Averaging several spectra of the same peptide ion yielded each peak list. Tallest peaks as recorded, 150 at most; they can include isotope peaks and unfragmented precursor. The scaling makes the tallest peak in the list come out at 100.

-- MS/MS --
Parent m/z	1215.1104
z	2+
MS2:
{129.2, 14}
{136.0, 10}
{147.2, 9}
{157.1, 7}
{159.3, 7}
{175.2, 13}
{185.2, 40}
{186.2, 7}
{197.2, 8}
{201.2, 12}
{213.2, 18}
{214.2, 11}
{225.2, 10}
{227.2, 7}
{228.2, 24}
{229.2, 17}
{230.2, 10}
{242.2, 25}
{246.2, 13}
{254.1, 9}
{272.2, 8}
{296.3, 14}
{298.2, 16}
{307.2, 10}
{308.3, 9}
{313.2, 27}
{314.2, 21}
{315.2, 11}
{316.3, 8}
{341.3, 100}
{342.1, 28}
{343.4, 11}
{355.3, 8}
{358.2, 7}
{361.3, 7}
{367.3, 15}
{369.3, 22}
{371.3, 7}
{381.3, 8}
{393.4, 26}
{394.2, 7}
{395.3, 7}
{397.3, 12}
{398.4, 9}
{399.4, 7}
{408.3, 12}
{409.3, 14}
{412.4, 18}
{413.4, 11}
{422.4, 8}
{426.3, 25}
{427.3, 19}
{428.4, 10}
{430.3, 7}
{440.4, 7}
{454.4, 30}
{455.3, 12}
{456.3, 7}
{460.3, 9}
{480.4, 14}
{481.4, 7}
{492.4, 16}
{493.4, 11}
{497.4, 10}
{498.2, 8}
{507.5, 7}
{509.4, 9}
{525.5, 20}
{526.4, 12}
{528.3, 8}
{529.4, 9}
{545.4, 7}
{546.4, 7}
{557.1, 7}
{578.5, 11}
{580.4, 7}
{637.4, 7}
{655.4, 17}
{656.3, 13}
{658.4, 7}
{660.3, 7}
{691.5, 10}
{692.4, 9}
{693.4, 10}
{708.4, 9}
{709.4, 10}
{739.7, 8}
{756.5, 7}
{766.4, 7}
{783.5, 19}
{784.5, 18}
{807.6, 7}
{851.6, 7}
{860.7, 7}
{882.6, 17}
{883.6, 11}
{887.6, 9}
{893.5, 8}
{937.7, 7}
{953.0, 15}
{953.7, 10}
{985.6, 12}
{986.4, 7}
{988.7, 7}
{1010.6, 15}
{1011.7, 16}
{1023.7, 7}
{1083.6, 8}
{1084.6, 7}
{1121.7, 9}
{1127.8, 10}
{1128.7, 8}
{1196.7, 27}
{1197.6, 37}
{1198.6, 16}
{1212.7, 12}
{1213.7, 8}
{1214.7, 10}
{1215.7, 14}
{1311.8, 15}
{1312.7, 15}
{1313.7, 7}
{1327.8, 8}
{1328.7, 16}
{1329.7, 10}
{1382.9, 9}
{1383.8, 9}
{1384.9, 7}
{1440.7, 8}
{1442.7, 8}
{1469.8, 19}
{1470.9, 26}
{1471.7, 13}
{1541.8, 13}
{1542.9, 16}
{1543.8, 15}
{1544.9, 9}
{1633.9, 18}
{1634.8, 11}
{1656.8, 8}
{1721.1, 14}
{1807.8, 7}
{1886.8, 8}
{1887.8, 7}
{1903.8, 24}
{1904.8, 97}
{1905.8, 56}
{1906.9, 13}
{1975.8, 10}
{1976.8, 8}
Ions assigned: [(136.0, "imm Y"), (157.1, "y1-H2O"), (159.3, "imm W"), (175.2, "y1"), (185.2, "a2"), (213.2, "b2"), (228.2, "y2-H2O"), (246.2, "y2"), (313.2, "a3"), (341.3, "b3"), (393.4, "y3"), (394.2, "y3 isotope"), (426.3, "a4"), (454.4, "b4"), (455.3, "b4 isotope"), (492.4, "y4"), (497.4, "a5"), (507.5, "b5-H2O"), (525.5, "b5"), (637.4, "y5-H2O"), (655.4, "y5"), (691.5, "b7-H2O"), (709.4, "b7"), (766.4, "y6-NH3"), (783.5, "y6"), (882.6, "y7"), (883.6, "y7 isotope"), (953.0, "y16^2+"), (988.7, "y17^2+"), (1011.7, "y8"), (1197.6, "y9"), (1198.6, "y9 isotope"), (1312.7, "y10"), (1313.7, "y10 isotope"), (1383.8, "y11"), (1384.9, "y11 isotope"), (1470.9, "y12"), (1471.7, "y12 isotope"), (1633.9, "y13"), (1634.8, "y13 isotope"), (1807.8, "y15"), (1904.8, "y16"), (1905.8, "y16 isotope"), (1975.8, "y17"), (1976.8, "y17 isotope")]
Peptide call: LVQLAPSSYSADWQ(deam)VQYVFAR
Posterior probability: 65%
Lower-ranked matches: LVQLAPSSYSADWQVQ(deam)YVFAR, 30%
Same sequence; the site is what is uncertain.

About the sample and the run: Sampled organism(s): Zea mays. The spectra were recorded with HCD fragmentation. Expect fragment mass errors of up to 0.5 m/z.